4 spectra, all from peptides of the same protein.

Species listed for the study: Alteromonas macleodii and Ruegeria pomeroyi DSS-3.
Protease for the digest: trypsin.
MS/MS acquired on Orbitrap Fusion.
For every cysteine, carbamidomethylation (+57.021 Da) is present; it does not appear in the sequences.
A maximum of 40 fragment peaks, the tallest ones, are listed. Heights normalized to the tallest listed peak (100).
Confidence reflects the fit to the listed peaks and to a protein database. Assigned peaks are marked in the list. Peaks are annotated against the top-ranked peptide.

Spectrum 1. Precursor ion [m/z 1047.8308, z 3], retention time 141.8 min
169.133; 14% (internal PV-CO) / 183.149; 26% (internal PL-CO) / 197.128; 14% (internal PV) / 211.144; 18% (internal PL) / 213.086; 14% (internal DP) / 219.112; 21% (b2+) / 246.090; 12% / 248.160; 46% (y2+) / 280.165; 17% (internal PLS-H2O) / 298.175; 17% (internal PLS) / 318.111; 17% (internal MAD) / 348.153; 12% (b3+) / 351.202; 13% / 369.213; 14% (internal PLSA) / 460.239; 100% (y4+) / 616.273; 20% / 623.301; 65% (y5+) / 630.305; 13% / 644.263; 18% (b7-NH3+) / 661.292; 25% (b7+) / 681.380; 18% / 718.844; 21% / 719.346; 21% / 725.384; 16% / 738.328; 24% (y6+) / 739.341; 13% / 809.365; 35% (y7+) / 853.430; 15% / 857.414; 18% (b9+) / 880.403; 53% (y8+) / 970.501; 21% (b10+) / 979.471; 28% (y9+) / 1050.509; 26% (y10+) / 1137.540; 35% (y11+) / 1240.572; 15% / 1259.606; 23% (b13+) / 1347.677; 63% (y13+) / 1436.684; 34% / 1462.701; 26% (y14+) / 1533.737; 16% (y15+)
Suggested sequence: FAEAGANPVITMGFAMADPLSAVAADYPDTK [99%]

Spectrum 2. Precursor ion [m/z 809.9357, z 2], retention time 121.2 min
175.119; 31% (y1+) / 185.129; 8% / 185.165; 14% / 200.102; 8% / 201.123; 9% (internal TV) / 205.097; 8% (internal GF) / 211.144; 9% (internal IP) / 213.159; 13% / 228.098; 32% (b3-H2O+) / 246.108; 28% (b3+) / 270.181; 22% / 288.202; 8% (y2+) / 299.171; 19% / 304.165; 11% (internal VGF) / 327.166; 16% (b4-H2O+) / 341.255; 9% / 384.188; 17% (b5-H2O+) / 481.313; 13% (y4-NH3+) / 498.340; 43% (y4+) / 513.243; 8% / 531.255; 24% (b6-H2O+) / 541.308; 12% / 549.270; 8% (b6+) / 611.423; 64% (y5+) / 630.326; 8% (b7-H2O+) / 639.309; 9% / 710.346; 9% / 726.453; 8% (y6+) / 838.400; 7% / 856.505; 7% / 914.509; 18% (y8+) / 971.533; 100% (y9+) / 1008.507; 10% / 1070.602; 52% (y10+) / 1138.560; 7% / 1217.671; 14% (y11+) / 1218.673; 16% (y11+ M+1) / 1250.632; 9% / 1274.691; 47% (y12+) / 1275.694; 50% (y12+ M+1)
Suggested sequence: SGTVGFVGGMDIPLIR [99%]

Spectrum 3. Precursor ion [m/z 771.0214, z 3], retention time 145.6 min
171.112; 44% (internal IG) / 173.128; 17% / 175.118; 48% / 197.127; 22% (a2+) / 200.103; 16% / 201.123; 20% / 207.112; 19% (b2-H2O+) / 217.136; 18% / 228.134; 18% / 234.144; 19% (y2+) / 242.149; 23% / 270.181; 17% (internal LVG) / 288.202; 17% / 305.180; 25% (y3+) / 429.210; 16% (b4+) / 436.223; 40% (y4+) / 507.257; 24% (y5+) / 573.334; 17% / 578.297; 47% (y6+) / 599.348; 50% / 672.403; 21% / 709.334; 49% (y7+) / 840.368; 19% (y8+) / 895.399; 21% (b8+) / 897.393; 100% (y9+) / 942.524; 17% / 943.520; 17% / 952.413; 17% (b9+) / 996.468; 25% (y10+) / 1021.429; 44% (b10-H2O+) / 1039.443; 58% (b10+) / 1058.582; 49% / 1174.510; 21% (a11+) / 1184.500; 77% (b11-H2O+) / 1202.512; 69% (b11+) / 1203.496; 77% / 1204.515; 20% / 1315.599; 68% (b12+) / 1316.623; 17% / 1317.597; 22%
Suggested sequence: [Gln->pyro-Glu]-QIGFAEHEGSYLVGMMAAMASK [99%]

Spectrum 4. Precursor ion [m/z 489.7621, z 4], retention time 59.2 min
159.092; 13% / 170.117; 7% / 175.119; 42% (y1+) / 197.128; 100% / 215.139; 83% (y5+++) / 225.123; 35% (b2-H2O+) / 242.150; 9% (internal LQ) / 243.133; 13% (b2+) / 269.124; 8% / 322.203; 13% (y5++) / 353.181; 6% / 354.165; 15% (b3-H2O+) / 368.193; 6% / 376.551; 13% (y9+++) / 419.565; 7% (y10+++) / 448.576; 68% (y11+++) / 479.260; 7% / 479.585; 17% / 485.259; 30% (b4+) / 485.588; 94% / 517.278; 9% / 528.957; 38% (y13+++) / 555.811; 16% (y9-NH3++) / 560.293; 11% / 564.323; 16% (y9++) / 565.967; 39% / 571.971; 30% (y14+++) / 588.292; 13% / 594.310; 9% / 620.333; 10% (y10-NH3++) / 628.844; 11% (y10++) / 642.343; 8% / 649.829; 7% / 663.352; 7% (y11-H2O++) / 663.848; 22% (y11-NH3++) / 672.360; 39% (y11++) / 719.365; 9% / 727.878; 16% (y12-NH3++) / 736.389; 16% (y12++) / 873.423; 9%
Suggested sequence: EIELQSEAQREQALRR [99%]

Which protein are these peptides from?
Sugar ABC transporter, periplasmic sugar-binding protein (SPO0379, Q5LXG2, Ruegeria pomeroyi).

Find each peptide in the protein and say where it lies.
EIELQSEAQREQALRR (60-75), FAEAGANPVITMGFAMADPLSAVAADYPDTK (76-106), QIGFAEHEGSYLVGMMAAMASK (122-143), SGTVGFVGGMDIPLIR (144-159).

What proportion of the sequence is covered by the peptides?
Out of 332 residues, 85; that is 26%.